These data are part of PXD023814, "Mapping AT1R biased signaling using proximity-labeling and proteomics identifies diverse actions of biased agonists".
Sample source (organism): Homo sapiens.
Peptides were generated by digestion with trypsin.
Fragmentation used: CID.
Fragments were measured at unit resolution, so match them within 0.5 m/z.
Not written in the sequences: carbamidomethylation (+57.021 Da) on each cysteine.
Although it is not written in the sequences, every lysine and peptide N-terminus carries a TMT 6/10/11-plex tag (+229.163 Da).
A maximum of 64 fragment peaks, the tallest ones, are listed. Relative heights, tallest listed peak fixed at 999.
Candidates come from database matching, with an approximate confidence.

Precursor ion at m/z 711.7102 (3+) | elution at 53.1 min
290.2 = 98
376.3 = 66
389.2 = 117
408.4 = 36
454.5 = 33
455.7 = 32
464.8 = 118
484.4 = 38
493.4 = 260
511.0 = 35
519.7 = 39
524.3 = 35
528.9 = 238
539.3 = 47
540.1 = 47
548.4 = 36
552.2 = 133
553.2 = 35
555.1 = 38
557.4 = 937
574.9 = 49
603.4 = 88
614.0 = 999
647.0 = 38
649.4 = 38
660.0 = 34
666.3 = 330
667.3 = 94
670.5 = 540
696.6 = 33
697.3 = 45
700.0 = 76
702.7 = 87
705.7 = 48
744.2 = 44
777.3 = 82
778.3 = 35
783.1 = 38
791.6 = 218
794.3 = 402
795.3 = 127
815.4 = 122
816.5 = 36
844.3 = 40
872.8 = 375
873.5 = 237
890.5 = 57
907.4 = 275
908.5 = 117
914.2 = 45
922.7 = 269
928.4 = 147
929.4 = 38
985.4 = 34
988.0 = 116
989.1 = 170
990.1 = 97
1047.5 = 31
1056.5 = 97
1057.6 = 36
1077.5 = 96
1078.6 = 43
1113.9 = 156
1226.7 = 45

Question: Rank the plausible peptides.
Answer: NVEGDALGAGLLQNYVDR
Assignment confidence: 99%
Competing matches: -

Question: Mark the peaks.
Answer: [(290.2, "y2"), (389.2, "y3"), (464.8, "b7^2"), (493.4, "b8^2"), (519.7, "b9-H2O^2"), (528.9, "b9^2"), (539.3, "y9^2"), (548.4, "b10-H2O^2"), (552.2, "y4"), (553.2, "y4 iso1"), (557.4, "b10^2"), (574.9, "y10^2"), (603.4, "y11^2"), (614.0, "b11^2"), (660.0, "y12^2"), (666.3, "y5"), (667.3, "y5 iso1"), (670.5, "b12^2"), (777.3, "y6-NH3"), (778.3, "y6-NH3 iso1"), (791.6, "b14^2"), (794.3, "y6"), (795.3, "y6 iso1"), (815.4, "b6"), (816.5, "b6 iso1"), (872.8, "b15^2"), (907.4, "y7"), (908.5, "y7 iso1"), (922.7, "b16^2"), (928.4, "b7"), (929.4, "b7 iso1"), (985.4, "b8"), (1056.5, "b9"), (1057.6, "b9 iso1"), (1077.5, "y9"), (1078.6, "y9 iso1"), (1226.7, "b11")]

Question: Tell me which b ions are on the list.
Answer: b6, b7, b8, b9, b10, b11, b12, b14, b15 and b16.

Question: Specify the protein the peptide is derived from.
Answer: Neutral amino acid transporter B(0) (SLC1A5, Q15758), residues 471 to 488.